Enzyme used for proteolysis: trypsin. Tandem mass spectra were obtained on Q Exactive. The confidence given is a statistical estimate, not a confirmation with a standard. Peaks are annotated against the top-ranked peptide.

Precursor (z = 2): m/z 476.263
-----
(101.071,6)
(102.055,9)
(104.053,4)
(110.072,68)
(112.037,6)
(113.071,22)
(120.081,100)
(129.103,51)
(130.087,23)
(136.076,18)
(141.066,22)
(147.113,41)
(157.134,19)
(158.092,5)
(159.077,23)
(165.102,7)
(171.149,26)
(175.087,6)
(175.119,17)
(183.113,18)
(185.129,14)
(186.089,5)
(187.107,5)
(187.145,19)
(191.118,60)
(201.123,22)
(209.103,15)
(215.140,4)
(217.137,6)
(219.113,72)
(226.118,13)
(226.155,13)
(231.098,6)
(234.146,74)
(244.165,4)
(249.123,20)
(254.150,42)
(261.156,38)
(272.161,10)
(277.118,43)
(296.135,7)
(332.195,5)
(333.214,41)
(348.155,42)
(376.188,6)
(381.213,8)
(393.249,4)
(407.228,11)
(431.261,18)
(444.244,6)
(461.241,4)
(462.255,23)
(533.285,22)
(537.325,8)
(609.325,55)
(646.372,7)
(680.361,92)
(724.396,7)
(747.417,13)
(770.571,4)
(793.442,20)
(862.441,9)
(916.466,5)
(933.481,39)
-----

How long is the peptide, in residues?
9 residues in total.

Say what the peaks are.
[(147.11, "y1 +K"), (234.15, "y2 +S"), (333.21, "y3 +V"), (462.26, "y4 +E"), (609.33, "y5 +F"), (680.36, "y6 +A"), (793.44, "y7 +L"), (159.08, "b2 +GT"), (272.16, "b3 +L"), (129.10, "y1-H2O"), (130.09, "y1-NH3"), (444.24, "y4-H2O"), (141.07, "b2-H2O"), (254.15, "b3-H2O"), (244.17, "a3"), (157.13, "internal LA-CO"), (185.13, "internal LA"), (187.11, "internal VS"), (187.15, "internal TL-CO"), (191.12, "internal AF-CO"), (215.14, "internal TL"), (219.11, "internal AF"), (249.12, "internal FE-CO"), (277.12, "internal FE"), (332.20, "internal LAF"), (348.16, "internal AFE"), (376.19, "internal FEV"), (461.24, "internal LAFE"), (102.06, "Imm-E"), (120.08, "Imm-F")]

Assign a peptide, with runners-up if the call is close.
1. GTLAFEVSK (firm, 99%)

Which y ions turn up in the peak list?
y1, y2, y3, y4, y5, y6 and y7.